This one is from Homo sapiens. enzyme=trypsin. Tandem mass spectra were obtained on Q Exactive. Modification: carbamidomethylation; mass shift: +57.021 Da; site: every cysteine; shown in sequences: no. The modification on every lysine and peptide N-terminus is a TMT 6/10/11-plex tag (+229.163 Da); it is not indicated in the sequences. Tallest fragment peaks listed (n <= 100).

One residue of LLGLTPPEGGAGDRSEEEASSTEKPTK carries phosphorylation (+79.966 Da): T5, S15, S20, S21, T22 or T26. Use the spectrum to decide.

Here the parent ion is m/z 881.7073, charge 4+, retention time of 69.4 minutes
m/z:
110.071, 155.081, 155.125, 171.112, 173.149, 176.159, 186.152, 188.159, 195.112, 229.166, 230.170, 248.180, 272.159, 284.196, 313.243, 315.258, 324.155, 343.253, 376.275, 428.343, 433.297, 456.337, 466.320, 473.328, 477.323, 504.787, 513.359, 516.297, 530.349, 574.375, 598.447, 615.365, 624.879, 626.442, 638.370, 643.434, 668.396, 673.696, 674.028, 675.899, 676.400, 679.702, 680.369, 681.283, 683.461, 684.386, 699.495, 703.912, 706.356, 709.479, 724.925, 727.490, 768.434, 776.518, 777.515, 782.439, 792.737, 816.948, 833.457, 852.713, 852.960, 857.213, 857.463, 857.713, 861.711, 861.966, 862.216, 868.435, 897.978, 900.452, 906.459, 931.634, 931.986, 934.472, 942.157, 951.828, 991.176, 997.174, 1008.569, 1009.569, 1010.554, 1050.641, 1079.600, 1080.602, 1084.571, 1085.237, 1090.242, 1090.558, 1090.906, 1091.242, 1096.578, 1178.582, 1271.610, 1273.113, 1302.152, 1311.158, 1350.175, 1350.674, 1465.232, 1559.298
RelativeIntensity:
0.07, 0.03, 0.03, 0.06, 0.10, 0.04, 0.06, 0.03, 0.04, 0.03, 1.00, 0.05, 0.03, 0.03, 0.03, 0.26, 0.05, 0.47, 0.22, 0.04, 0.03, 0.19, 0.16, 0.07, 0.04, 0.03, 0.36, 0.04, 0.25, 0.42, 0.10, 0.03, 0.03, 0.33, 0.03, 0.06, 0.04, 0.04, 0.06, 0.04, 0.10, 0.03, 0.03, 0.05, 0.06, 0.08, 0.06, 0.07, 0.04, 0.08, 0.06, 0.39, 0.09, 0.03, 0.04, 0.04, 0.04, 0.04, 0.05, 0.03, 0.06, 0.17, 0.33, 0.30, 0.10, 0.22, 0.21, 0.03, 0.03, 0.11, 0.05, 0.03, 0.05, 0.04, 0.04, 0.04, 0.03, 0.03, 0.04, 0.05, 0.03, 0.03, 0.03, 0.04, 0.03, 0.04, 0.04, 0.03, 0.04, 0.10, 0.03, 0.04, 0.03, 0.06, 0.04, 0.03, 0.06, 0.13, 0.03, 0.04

S15 is the modified position, so the peptide reads LLGLTPPEGGAGDRS[Phospho]EEEASSTEKPTK. ion(s): y8++ at 668.396, y9++ at 703.912 and y10++ at 768.434 | fits: S15 | does not fit: S20. It is S15, and not S21, that fits y8++ at 668.396, y9++ at 703.912 and y10++ at 768.434. Compatible with y8++ at 668.396, y9++ at 703.912 and y10++ at 768.434: S15. Not compatible: T22.

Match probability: 0.99
Matched peaks: tag ion 230.170 | internal-GLT 272.159 | internal-LGL 284.196 | a1 315.258 | internal-PPE 324.155 | b1 343.253 | y1 376.275 | a2 428.343 | b2 456.337 | y4++ 466.320 | y2 477.323 | b3 513.359 | y3 574.375 | a4 598.447 | y7++ 624.879 | b4 626.442 | y8++ 668.396 | a5 699.495 | y9++ 703.912 | y14+++ 706.356 | b5-H2O 709.479 | b5 727.490 | y10++ 768.434 | b14++ 782.439 | b15-H3PO4++ 816.948 | precursor-H3PO4++++ 857.213 | precursor-H3PO4++++ isotope 857.463 | precursor-H3PO4++++ 2nd isotope 857.713 | y4 931.634 | y13-H3PO4++ 931.986 | b8 1050.641 | y22-H3PO4++ 1350.175 | y22-H3PO4++ isotope 1350.674